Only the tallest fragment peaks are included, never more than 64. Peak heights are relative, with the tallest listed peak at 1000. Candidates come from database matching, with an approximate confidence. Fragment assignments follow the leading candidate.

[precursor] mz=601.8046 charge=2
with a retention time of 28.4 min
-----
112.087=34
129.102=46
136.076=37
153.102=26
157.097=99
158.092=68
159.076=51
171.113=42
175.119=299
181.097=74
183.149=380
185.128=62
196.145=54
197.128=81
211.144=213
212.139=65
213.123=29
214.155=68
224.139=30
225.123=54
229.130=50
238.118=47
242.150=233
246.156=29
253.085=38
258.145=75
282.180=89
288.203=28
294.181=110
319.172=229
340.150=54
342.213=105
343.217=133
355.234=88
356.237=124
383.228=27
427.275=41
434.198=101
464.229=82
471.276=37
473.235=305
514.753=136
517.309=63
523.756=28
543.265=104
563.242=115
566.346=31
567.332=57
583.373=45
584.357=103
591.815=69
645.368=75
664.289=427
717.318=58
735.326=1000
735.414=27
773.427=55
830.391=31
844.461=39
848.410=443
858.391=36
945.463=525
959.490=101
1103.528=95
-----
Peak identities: 175.119 is y1 | 319.172 is y3 | 434.198 is y4 | 563.242 is y5 | 664.289 is y6 | 735.326 is y7 | 848.410 is y8 | 945.463 is y9 | 473.235 is y9^2+ | 523.756 is y10^2+ | 1103.528 is y11 | 157.097 is b2 | 258.145 is b3 | 158.092 is y1-17 | 717.318 is y7-18 | 464.229 is y9-18^2+ | 514.753 is y10-18^2+ | 543.265 is y11-18^2+ | 129.102 is a2 | 159.076 is internal GT | 183.149 is internal PL-28 | 185.128 is internal LA | 211.144 is internal PL | 282.180 is internal PLA | 383.228 is internal TPLA | 112.087 is immonium R-17
Candidate: VGTPLATEDSGR (99%)
Chemical formula: C49H83N15O20 | Monoisotopic mass: 1201.5939 Da | Precursor mass error: +0.6 ppm | Matched intensity: 68% | Bonds covered: 10 of 11 | Source protein: Lysine-specific demethylase 4B (KDM4B, O94953) | Location: 1063-1074 | Neutral mass: 1201.595 Da

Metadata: The sample under study is from Homo sapiens. Sample details: clinical group: histologically normal; time: adult; material: B cells; extract: basic reversed-phase peptide fractionation; method: basic reversed-phase fractionation, LTQ Orbitrap Elite; fraction: 19. The protease here was trypsin. The fragments were produced by HCD.